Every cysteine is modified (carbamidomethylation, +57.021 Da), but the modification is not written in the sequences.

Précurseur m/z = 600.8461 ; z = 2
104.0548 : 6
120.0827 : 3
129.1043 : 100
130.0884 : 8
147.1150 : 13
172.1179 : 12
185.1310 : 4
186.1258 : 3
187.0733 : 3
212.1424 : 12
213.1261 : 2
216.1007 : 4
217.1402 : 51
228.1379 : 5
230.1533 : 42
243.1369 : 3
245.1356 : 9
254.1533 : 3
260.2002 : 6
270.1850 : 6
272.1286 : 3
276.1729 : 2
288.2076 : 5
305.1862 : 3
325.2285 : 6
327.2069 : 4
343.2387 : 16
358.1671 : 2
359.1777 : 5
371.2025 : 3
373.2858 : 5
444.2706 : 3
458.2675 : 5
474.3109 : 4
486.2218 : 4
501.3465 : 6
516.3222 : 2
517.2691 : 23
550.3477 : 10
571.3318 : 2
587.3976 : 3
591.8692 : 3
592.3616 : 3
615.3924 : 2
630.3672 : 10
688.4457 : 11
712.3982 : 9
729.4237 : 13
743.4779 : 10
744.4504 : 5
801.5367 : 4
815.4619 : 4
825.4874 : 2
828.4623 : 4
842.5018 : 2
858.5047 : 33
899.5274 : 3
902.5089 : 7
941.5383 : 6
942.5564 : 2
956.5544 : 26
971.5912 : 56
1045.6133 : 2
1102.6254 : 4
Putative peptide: MIGGIVLPDSAK, near certain, 99%
Elemental formula: C53H93N13O16S; Monoisotopic mass: 1199.6584 Da; Mass error: +16.0 ppm; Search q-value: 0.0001; Precursor neutral mass: 1199.678 Da; Order not fixed by the main ion series: M1-I2, P8-D9, S10-A11
Ions assigned: 104.05 (immonium M), 129.10 (y(1)-H2O), 130.09 (y(1)-NH3), 147.12 (y(1)), 217.14 (a(2)), 228.14 (int(IGG)), 245.14 (b(2)), 270.19 (int(GIV)), 305.19 (y(3)), 327.21 (int(GGIV)), 359.18 (b(4)), 517.27 (y(5)), 571.33 (b(6)), 712.40 (y(7)-NH3), 729.42 (y(7)), 825.49 (y(8)-NH3), 842.50 (y(8)), 899.53 (y(9)), 956.55 (y(10))
Likely interfering peptide: TKIDLEQLIK, 2+, precursor 600.87. Ions: 230.15 (b(2)), 260.20 (y(2)), 343.24 (b(3)), 373.29 (y(3)), 458.27 (b(4)), 501.35 (y(4)), 743.48 (y(6)), 828.46 (b(7)), 858.50 (y(7)), 941.54 (b(8)), 971.59 (y(8))

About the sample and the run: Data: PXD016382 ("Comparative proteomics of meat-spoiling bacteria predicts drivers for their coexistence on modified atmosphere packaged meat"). Experimental condition: material: bacterial cells; medium: meat simulation medium; time: exponential growth phase. The digestion used trypsin. These are HCD spectra acquired on Q Exactive HF-X.